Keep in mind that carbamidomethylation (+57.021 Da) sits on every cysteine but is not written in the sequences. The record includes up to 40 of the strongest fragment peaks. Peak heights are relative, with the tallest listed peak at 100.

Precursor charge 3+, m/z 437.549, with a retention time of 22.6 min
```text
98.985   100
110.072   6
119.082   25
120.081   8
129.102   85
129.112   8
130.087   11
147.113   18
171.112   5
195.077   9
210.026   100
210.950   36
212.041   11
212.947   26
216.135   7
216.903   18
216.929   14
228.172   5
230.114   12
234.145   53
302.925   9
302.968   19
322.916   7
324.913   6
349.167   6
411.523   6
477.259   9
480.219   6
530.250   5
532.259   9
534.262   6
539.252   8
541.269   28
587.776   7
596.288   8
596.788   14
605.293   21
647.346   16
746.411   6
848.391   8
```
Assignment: TQERFGDKDSK (confident, 99%)
Formula: C54H87N17O21 | Cleavages seen: 4 of 10 | From protein: Histone acetyltransferase KAT6A (KAT6A, Q92794) | Protein positions: 875-885 | Protein's organism: Homo sapiens
Explained peaks: {"imm. F": 120.081, "y1-H2O": 129.102, "imm. R": 129.112, "y1-NH3": 130.087, "y1": 147.113, "y2-H2O": 216.135, "b2": 230.114, "y2": 234.145, "b9-H2O++": 530.250, "y9-H2O++": 532.259, "b9++": 539.252, "y9++": 541.269, "y10-H2O++": 596.288, "y10-NH3++": 596.788, "y10++": 605.293}

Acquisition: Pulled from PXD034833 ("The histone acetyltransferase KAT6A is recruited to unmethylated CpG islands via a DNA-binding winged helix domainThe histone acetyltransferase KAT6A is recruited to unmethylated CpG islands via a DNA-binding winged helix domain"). The sample originates from Homo sapiens. Recorded for this sample: strain: HEK293; material: cells; extract: FLAG immunoprecipitation. Digestion of the proteins employed trypsin. MS2 spectra: HCD, acquired on Q Exactive HF.